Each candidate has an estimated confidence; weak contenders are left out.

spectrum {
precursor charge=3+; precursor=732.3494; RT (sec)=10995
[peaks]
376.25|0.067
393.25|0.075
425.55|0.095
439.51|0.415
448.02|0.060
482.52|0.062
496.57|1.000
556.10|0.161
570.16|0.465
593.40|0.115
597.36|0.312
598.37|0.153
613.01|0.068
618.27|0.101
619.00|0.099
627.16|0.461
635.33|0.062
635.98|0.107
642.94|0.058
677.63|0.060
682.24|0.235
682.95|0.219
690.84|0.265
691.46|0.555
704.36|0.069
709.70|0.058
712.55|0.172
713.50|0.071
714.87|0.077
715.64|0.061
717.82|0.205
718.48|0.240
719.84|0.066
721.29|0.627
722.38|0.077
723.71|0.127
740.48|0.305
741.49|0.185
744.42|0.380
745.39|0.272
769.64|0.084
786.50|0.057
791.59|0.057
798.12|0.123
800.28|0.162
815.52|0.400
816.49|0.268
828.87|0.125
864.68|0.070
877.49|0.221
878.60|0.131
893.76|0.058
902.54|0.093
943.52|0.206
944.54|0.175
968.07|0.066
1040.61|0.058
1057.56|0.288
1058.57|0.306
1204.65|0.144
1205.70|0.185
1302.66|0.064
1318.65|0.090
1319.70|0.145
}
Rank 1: [+229.1629]-EFSFHNFNQAFGFMSR (0.99)
Mods: a TMT 6/10/11-plex tag on the N-terminus
Chemical formula: C99[13C]4H140N25[15N]O26S
Error: +0.3 ppm
Backbone bonds with an ion: 11 of 15
Taxon: Homo sapiens
Order taken from the database: E1-S3, M14-R16
Fragment assignments: b(6)^2 = 496.57 | b(7)^2 = 570.16 | b(8)^2 = 627.16 | b(5)^2 = 439.51 | y(7) = 815.52 | y(6) = 744.42 | y(5) = 597.36 | b(4) = 740.48 | y(9) = 1057.56 | y(7) M+1 = 816.49 | b(9)^2 = 690.84 | b(5) = 877.49 | y(8) = 943.52 | b(4) M+1 = 741.49 | b(11)^2 = 800.28 | y(5) M+1 = 598.37 | y(10) = 1204.65 | b(5) M+1 = 878.60 | b(12)^2 = 828.87 | b(3) = 593.40 | y(11) = 1318.65 | y(3) = 393.25 | y(3)-NH3 = 376.25 | y(9)-NH3 = 1040.61

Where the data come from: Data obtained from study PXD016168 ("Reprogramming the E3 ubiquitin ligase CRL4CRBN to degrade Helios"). The sample was taken from Homo sapiens. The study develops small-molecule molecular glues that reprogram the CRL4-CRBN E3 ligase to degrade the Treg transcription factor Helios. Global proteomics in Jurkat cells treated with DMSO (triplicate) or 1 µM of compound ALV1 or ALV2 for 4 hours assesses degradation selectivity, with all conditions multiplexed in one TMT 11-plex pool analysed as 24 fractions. Conditions of this sample: run type: fraction series; strain: Jurkat; material: cells; health: T-cell acute lymphoblastic leukemia cell line; time: 4 hours; tmt channels: vehicle (DMSO) x3, ALV1 1 µM, ALV2 1 µM; fraction: 17. Protease used: trypsin. Spectra were recorded on Orbitrap Fusion Lumos using CID fragmentation. Fragments were measured at unit resolution, so match them within 0.5 m/z.